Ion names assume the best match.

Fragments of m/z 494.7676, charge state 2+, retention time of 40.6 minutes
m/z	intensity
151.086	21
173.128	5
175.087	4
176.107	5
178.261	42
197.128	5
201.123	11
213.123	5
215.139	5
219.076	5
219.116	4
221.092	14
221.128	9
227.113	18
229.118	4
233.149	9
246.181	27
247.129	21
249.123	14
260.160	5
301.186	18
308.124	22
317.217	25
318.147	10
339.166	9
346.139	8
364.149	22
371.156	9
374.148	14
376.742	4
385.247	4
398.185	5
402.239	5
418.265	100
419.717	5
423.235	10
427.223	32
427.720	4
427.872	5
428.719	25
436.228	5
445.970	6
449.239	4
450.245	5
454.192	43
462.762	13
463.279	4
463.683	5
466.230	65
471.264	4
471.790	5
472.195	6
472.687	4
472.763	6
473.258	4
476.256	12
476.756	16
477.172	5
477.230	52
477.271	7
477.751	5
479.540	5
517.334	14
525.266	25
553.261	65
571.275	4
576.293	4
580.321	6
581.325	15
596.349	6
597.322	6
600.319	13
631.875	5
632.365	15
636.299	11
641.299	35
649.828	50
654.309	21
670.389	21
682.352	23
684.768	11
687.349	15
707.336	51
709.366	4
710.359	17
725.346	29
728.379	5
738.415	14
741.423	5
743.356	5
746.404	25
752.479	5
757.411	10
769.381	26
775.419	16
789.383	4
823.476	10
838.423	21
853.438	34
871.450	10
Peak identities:
418.265,y4
553.261,b5-H2O
454.192,b4-H2O
853.438,b8-H2O
427.223,b8-H2O(2+)
725.346,b7-H2O
246.181,y2
746.404,y7
317.217,y3
654.309,b6-H2O
301.186,internal TAK
632.365,y6
517.334,y5
201.123,y4-NH3(2+)
871.450,b8
339.166,b3-H2O
436.228,b8(2+)
743.356,b7
215.139,a2
427.720,b8-NH3(2+)
571.275,b5
Proposed sequence: ELNDVTAKV
Certainty: 99%
Mods: none | Elemental formula: C42H73N11O16 | Calculated mass: 987.5237 Da | Precursor error: -3.1 ppm | Share of listed intensity explained: 33% | Observed mass: 987.521 Da

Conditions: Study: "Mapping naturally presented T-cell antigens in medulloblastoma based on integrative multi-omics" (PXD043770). Sample: Homo sapiens. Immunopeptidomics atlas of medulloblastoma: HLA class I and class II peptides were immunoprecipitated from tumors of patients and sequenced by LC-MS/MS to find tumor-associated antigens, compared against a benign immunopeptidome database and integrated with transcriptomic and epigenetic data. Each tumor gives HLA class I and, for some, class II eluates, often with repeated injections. Sample details: material: brain tumor tissue; clinical group: medulloblastoma; extract: HLA class I immunoprecipitation (W6/32). Protease treatment was omitted before the peptides were measured. Instrument: Orbitrap Fusion Lumos (fragmentation by CID).